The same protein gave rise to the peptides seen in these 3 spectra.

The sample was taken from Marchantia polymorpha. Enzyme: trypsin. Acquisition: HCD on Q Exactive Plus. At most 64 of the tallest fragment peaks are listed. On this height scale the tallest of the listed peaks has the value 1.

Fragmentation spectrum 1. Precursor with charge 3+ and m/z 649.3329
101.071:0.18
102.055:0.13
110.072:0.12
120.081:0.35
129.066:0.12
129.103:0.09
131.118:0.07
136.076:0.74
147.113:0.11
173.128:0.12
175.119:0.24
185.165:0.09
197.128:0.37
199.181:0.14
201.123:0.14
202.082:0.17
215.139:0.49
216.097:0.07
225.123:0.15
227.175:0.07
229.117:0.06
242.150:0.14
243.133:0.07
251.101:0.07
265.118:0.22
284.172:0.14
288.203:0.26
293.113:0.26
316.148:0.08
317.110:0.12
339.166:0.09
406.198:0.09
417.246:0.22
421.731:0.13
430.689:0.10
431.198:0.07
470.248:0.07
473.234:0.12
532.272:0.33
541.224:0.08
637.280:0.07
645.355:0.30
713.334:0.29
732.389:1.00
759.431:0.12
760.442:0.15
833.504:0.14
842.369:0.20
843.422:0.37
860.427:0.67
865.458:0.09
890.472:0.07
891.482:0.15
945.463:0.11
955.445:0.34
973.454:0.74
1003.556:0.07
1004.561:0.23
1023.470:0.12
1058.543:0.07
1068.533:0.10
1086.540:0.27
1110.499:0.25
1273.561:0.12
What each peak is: y1 +R (175.119), y2 +L (288.203), y3 +E (417.246), y4 +D (532.272), y5 +L (645.355), y6 +S (732.389), y15 2+ (865.458), b8 2+ (430.689), b9 +L (973.454), b10 +L (1086.540), y7-NH3 (843.422), b8-H2O (842.369), b9-H2O (955.445), b10-H2O (1068.533), a1 (102.055), a9 (945.463), a10 (1058.543), internal-SLD (316.148), imm. Q (101.071)
Top hit: ESADRETALLQSLDELR 99%

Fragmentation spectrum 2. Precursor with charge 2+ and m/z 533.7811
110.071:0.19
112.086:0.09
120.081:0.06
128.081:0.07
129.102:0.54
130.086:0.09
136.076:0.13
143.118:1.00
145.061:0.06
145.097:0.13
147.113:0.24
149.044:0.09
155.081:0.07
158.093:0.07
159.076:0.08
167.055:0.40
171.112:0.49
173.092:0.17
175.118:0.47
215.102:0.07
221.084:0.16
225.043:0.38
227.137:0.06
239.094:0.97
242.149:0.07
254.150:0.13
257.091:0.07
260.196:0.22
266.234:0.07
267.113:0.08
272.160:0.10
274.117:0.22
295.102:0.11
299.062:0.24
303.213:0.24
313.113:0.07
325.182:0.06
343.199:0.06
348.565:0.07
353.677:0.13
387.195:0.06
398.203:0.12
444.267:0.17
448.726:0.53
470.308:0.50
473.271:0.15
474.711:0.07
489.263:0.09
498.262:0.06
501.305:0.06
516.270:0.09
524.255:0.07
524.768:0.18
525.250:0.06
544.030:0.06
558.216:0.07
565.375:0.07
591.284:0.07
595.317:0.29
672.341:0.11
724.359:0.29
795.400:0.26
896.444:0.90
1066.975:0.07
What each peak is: y1 +R (175.118), y2 +K (303.213), y4 +YE (595.317), y5 +E (724.359), y6 +A (795.400), y6 2+ (398.203), y7 +T (896.444), y7 2+ (448.726), y8 2+ +V (498.262), b2 +AV (171.112), b3 +T (272.160), b4 +A (343.199), y1-NH3 (158.093), y5-H2O 2+ (353.677), b3-H2O (254.150), b4-H2O (325.182), a2 (143.118), prec-H2O 2+ (524.768), internal-TA-CO (145.097), internal-TA-H2O (155.081), internal-TA (173.092), imm. R-NH3 (112.086), imm. Y (136.076)
Top hit: AVTAEYEKR 99%

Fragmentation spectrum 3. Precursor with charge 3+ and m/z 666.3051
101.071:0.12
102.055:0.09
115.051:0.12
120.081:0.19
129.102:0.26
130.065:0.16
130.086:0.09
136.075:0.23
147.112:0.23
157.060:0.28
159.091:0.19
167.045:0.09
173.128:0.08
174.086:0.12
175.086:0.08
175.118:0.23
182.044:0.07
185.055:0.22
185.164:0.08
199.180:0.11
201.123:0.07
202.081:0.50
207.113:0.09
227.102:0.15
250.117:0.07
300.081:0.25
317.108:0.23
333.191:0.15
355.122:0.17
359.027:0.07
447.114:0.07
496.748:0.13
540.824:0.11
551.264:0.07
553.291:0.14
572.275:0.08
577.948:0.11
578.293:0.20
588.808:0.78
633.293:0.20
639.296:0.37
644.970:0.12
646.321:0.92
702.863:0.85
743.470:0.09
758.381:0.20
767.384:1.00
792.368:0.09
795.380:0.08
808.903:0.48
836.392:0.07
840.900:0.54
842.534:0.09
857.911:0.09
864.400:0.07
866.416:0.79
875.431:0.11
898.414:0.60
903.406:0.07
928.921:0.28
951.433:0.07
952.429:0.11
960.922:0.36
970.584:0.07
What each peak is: y1 +R (175.118), y6 (836.392), y7 2+ +R (496.748), y8 2+ +L (553.291), y9 2+ +A (588.808), y10 2+ +D (646.321), y11 2+ +L (702.863), y12 2+ +E (767.384), y13 2+ +M(ox) (840.900), y14 2+ +D (898.414), b2 +SN (202.081), b3 +D (317.108), y12-H2O 2+ (758.381), y13-CH4SO 2+ (808.903), y14-CH4SO 2+ (866.416), b2-NH3 (185.055), b3-NH3 (300.081), b4-NH3 (447.114), a2 (174.086), prec-CH4SO 3+ (644.970), imm. Q (101.071), imm. E (102.055), imm. F (120.081)
Top hit: SNDM(ox)ELDALREEFQQR 99%

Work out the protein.
TATA element modulatory factor 1 TATA binding domain-containing protein (AXG93_3017s1040, A0A176WHG9).

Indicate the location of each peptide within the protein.
SNDMELDALREEFQQR (363-378), ESADRETALLQSLDELR (514-530), AVTAEYEKR (722-730).

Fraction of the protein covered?
That is 42 of 938 residues, so 4%.